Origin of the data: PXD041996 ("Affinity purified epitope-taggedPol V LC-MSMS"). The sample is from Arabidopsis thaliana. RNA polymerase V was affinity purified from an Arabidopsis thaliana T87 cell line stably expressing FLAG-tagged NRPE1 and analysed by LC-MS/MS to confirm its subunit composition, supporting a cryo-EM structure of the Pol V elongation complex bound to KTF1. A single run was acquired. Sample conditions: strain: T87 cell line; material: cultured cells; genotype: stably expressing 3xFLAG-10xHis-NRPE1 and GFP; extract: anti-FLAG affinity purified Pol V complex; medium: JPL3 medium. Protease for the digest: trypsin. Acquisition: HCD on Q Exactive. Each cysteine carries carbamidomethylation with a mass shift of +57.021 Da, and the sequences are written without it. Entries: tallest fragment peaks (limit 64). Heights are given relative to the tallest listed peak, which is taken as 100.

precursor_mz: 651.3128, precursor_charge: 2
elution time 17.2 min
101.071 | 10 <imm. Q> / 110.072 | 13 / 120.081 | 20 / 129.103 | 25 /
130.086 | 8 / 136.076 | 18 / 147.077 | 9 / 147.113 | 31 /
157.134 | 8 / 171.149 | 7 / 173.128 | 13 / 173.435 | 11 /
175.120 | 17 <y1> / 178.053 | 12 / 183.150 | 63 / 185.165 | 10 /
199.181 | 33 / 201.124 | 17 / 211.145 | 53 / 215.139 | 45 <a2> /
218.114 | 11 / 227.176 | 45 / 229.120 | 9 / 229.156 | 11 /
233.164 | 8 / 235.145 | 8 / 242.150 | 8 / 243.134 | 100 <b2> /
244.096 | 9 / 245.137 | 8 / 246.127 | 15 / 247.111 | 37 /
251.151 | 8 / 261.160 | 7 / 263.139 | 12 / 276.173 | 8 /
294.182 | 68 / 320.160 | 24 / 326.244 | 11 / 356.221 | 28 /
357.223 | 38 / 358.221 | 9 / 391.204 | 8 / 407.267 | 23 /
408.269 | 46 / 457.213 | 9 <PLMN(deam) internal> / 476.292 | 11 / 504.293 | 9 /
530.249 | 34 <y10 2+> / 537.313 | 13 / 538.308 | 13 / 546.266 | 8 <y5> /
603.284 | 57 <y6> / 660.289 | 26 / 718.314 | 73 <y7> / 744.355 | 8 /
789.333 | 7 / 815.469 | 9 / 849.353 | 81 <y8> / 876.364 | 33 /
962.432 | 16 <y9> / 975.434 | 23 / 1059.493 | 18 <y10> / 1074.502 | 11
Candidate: LEPLMN(deam)GGGQER
Match confidence: very high, 99%
Modifications: deamidation on N6
Elemental formula: C53H88N16O20S
Precursor mass error: +2.2 ppm
Explained intensity: 33%